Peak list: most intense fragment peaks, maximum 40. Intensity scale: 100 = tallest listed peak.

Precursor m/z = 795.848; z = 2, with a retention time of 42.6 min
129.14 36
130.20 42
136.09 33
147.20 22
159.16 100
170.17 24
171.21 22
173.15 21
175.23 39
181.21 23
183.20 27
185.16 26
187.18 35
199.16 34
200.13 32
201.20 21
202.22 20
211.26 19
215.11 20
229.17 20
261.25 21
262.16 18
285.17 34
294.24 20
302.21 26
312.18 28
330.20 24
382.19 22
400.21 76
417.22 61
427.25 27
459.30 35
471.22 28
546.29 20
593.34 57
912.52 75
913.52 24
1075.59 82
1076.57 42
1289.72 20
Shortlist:
* WDDVYGFDMSSIR: almost certain, 99%
Modifications: none; Molecular formula: C71H99N17O23S; Intensity explained: 34%; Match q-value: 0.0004; Protein match: type I protein arginine methyltransferase (LOC725362, A0A7M7L4H3); Position in protein: 241-253; Protein's organism: Apis mellifera; Specificity: one end was not made by the enzyme
Matched peaks: y9 = 1075.59 | y8 = 912.52 | b3 = 417.22 | y5 = 593.34 | y9 M+1 = 1076.57 | y1 = 175.23 | immonium Y = 136.09 | b2 = 302.21 | y8 M+1 = 913.52 | y11 = 1289.72

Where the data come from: Sample species: Apis mellifera. The sample: material: hemocytes; extract: cell-surface tryptic shaving peptides. The protease used was trypsin. Data were collected with HCD fragmentation on Orbitrap Exploris 240. Fragments were measured at unit resolution, so match them within 0.5 m/z.